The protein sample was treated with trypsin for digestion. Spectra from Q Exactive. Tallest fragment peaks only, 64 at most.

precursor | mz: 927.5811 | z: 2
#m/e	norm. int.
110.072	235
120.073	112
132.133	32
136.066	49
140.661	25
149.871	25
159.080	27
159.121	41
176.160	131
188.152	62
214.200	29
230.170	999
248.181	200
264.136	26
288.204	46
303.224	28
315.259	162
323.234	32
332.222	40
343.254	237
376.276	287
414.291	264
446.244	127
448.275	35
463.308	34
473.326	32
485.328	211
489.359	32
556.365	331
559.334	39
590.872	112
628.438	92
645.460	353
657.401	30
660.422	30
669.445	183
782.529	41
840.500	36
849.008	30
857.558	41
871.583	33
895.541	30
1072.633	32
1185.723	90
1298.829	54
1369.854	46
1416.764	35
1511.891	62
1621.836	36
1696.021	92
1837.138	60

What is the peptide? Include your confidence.
(+229.16)-IAAAILNTPDLRK(+229.16)
Certainty: secure, 99%

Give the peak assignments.
376.276 y1+ +K(+229.16) | 645.460 y3+ +LR | 1072.633 y7+ | 1185.723 y8+ +L | 1369.854 y10+ +AI | 1511.891 y12+ +AA | 343.254 b1+ +(+229.16)-I | 414.291 b2+ +A | 485.328 b3+ +A | 556.365 b4+ +A | 669.445 b5+ +I | 782.529 b6+ +L | 628.438 y3-NH3+ | 315.259 a1+ | 230.170 whole tag

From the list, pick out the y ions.
y1, y3, y7, y8, y10 and y12.

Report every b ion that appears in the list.
b1, b2, b3, b4, b5 and b6.